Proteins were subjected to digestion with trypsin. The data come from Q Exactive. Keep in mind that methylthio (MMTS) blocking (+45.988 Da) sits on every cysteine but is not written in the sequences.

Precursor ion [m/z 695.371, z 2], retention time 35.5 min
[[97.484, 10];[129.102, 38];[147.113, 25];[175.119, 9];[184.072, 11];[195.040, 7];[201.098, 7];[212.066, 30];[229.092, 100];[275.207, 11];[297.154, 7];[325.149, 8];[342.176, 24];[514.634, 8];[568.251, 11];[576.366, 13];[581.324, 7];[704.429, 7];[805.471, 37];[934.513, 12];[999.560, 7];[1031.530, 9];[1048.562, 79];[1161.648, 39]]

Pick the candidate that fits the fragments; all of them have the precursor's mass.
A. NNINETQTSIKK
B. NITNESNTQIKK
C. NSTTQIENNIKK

It's A: NNINETQTSIKK. Counting the matched b and y ions gives 11 for A, 2 for B and 2 for C.

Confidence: near certain, 99%
Explained peaks: {"y1-H2O": 129.10, "y1": 147.11, "a2": 201.10, "b2-NH3": 212.07, "b2": 229.09, "y2": 275.21, "b3-NH3": 325.15, "b3": 342.18, "y5": 576.37, "y10²⁺": 581.32, "y6": 704.43, "y7": 805.47, "y8": 934.51, "y9-NH3": 1031.53, "y9": 1048.56, "y10": 1161.65}